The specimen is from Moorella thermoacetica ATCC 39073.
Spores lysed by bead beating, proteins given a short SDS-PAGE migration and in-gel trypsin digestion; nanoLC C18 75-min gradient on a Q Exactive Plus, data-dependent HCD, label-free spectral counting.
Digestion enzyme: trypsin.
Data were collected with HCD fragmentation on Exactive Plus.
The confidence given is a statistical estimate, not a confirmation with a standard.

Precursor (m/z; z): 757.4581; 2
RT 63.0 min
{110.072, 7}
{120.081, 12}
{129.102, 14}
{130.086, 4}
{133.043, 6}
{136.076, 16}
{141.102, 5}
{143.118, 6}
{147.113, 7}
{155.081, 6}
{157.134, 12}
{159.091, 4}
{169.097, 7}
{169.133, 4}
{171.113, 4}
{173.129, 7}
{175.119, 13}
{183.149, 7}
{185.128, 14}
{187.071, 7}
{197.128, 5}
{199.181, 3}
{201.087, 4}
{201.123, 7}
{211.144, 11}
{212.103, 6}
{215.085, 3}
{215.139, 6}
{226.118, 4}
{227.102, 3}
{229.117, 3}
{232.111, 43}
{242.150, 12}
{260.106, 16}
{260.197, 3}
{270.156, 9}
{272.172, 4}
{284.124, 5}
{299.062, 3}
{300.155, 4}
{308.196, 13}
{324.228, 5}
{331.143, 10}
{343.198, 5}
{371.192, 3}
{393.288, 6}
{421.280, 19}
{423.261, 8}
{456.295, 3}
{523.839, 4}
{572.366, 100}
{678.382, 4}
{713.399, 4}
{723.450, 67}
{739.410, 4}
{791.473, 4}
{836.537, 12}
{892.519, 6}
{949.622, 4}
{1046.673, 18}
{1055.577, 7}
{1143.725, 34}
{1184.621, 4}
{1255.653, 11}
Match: ALGEPPIIPVAPAIR
Chance of being right: 99%
Modifications: none; Molecular formula: C71H120N18O18; Monoisotopic mass: 1512.9028 Da; Mass error: -0.8 ppm; Intensity explained: 62%; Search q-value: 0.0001; Order taken from the database: A1-L2, P9-A11, P12-I14
Identified fragments:
572.366 y11(2+)
723.450 y7
1143.725 y11
421.280 int PPII
1046.673 y10
185.128 b2
308.196 int PPI
175.119 y1
836.537 y8
157.134 a2
242.150 b3
211.144 int PI
169.097 int AP
183.149 int PI-CO
187.071 int GE
143.118 int LG-CO
197.128 int PV
324.228 int PII
284.124 int GEP
343.198 a4
141.102 int AP-CO
169.133 int PV-CO
300.155 int LGE
171.113 int LG
949.622 y9
791.473 b8
523.839 y10(2+)
678.382 b7
227.102 int EP
371.192 b4
456.295 y4
Probably co-isolated: C[Carbamidomethyl]VAEYGADLIYLK [z=2] - y1 147.113, b2 260.106, y2 260.197, b3 331.143, y3 423.261, y8 892.519, y9 1055.577, y10 1184.621, y11 1255.653